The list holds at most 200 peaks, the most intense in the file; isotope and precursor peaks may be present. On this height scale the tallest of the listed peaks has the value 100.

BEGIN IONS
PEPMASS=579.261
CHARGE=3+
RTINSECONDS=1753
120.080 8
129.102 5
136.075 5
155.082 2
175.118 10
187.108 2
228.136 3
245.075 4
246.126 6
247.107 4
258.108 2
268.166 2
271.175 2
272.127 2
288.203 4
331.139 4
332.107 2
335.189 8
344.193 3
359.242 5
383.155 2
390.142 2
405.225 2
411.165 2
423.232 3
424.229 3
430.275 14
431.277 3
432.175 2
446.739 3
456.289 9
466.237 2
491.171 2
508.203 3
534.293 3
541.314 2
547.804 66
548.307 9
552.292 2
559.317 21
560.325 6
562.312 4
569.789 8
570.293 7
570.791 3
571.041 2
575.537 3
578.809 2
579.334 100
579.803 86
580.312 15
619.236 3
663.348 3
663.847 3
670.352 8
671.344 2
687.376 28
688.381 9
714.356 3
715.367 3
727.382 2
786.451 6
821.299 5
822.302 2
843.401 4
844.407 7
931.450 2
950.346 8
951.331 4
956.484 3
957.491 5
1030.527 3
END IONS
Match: C[+57.0215]LGC[+57.0215]QSDEVQEAALR
P(correct): 0.99
Other possibilities: nothing close
PTMs: carbamidomethylation on C1 and carbamidomethylation on C4; Elemental formula: C68H114N22O27S2; Monoisotopic mass: 1734.7665 Da; Species: Caenorhabditis elegans; Order not shown by the fragments: C1-G3
Fragment ions:
  175.118 y1
  228.136 internal VQ
  245.075 internal DE
  246.126 a2
  258.108 internal QE
  271.175 y2-NH3
  272.127 internal EAA
  288.203 y2
  331.139 b3
  332.107 internal SDE
  335.189 y6-H2O++
  344.193 y6++
  359.242 y3
  430.275 y4
  431.277 y4 isotope
  491.171 b4
  541.314 y5-H2O
  559.317 y5
  560.325 y5 isotope
  619.236 b5
  670.352 y6-NH3
  687.376 y6
  688.381 y6 isotope
  786.451 y7
  821.299 b7
  822.302 b7 isotope
  950.346 b8
  1030.527 y9

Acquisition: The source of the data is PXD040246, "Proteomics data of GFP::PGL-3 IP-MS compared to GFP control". Organism(s): Caenorhabditis elegans. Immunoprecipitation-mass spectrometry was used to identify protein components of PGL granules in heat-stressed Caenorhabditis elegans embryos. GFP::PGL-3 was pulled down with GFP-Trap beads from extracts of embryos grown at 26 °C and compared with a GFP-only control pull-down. Sample details: material: embryos; treatment: heat stress (26 °C); extract: GFP-Trap immunoprecipitation. The proteins were cleaved with trypsin. Spectra were recorded on Orbitrap Exploris 480 using HCD fragmentation.